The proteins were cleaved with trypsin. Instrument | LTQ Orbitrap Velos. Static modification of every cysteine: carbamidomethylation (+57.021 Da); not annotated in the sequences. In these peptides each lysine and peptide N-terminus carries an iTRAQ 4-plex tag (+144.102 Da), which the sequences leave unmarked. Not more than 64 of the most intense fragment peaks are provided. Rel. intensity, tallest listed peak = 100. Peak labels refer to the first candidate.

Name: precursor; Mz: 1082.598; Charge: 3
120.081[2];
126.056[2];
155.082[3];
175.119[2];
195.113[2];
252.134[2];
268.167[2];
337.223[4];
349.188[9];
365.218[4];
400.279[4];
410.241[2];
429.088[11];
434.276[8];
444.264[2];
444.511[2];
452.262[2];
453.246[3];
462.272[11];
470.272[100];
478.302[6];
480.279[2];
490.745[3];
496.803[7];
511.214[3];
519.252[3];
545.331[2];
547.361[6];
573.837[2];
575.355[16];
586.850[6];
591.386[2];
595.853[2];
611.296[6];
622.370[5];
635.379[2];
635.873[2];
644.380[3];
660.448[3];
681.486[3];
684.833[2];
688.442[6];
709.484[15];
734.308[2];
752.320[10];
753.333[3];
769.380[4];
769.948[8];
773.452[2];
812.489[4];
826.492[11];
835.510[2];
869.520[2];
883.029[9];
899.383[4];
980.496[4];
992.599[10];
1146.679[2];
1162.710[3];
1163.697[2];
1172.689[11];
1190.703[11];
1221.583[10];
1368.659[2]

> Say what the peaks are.
120.081 immonium F | 155.082 internal-PG | 175.119 y1 | 195.113 internal-PP | 252.134 internal-PPG | 268.167 internal-LPG | 349.188 internal-PPPG | 365.218 internal-PPGL | 400.279 b2 | 452.262 y4-H2O | 453.246 y4-NH3 | 462.272 internal-PPPGL | 470.272 y4 | 478.302 internal-PPGLL | 490.745 y10^2+ | 496.803 b8^2+ | 511.214 internal-PGGPSD | 519.252 y11^2+ | 545.331 b9^2+ | 575.355 internal-PPPGLL | 586.850 b10-H2O^2+ | 591.386 internal-PPGLLL | 595.853 b10^2+ | 611.296 y13^2+ | 635.379 b11-H2O^2+ | 635.873 b11-NH3^2+ | 644.380 b11^2+ | 681.486 a5 | 684.833 y14^2+ | 709.484 b5 | 769.380 y7 | 769.948 b14^2+ | 826.492 b15^2+ | 883.029 b16^2+ | 992.599 b8 | 1162.710 a10 | 1172.689 b10-H2O | 1190.703 b10 | 1221.583 y13 | 1368.659 y14

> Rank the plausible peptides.
VRPVLPGEPTPPPGLLLFPSGPGGPSDPPTR
ID confidence: confident
Lower-ranked matches: none in contention

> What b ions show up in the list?
b2, b5, b8, b9, b10, b11, b14, b15 and b16.

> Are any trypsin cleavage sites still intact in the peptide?
The peptide contains none.

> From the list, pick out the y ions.
y1, y4, y7, y10, y11, y13 and y14.